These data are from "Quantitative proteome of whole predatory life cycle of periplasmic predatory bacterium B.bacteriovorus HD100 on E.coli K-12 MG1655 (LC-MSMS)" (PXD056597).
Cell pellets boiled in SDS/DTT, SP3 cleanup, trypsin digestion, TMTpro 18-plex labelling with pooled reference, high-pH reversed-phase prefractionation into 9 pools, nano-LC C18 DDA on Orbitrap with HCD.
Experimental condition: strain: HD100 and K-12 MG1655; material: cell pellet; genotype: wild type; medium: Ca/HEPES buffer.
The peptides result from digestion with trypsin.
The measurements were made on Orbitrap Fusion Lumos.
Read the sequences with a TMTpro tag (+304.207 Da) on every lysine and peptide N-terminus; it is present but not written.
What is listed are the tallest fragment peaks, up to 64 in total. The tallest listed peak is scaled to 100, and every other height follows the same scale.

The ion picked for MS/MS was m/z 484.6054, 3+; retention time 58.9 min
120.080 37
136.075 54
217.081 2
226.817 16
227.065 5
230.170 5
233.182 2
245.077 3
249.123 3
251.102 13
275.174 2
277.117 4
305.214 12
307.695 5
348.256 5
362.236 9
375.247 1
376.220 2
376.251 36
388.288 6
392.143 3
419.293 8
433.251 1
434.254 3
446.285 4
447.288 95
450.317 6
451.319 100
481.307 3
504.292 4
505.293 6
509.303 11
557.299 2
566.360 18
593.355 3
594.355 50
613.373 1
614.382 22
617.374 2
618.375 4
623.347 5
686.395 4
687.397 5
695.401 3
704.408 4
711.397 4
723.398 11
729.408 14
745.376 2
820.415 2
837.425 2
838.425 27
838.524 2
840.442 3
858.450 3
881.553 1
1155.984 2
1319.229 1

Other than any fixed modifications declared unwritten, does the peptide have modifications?
No modifications to list.

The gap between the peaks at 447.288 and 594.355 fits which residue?
The residue mass of phenylalanine (F) is 147.068, which matches the gap of 147.067.

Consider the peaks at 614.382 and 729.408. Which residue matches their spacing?
It works out to 115.026, which fits aspartate (D) (residue mass 115.027).

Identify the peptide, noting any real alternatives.
AAFEDYK
Estimated probability: 0.99

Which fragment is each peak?
451.319 [y1], 614.382 [y2], 307.695 [y2++], 729.408 [y3], 858.450 [y4], 376.251 [b1], 447.288 [b2], 594.355 [b3], 723.398 [b4], 838.425 [b5], 711.397 [y3-H2O], 840.442 [y4-H2O], 820.415 [b5-H2O], 348.256 [a1], 419.293 [a2], 566.360 [a3], 695.401 [a4], 217.081 [int ED-CO], 227.065 [int ED-H2O], 245.077 [int ED], 249.123 [int FE-CO], 277.117 [int FE], 392.143 [int FED], 120.080 [imm F], 136.075 [imm Y], 305.214 [intact tag]

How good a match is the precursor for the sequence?
We calculate m/z 484.6057, so the error is -0.7 ppm.